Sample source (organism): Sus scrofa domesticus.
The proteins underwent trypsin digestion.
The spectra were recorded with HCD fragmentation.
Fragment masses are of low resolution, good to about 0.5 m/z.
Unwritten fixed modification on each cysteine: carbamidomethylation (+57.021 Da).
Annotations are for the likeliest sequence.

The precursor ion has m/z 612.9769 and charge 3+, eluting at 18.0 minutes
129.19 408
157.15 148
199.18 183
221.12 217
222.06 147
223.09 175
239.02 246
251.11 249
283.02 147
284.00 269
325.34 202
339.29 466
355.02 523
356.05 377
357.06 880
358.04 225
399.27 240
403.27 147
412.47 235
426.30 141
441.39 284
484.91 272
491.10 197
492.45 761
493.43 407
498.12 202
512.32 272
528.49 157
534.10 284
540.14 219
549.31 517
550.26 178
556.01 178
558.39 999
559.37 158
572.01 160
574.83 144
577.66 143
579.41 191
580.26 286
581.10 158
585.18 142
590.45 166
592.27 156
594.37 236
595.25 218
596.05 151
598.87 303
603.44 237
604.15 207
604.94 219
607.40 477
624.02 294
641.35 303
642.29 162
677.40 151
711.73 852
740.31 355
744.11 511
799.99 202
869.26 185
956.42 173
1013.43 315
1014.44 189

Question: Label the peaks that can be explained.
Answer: 549.31 is b5 or b10(2+); 339.29 is b6(2+); 740.31 is y6; 1013.43 is y9; 641.35 is y5; 598.87 is b11(2+); 441.39 is b8(2+); 512.32 is y4; 484.91 is b9(2+); 239.02 is b2; 399.27 is y3; 221.12 is b2-H2O; 799.99 is y14(2+); 1014.44 is y9 isotope; 956.42 is y8; 642.29 is y5 isotope; 677.40 is b6

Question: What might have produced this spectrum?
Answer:
- THRGPQFGSEVELRHS: 0.99

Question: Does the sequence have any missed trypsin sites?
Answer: Missed cleavages: 2; C-terminal to R3 and R14.

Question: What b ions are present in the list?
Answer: b2, b6, b8, b9 and b11.

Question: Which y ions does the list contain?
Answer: y3, y4, y5, y6, y8, y9 and y14.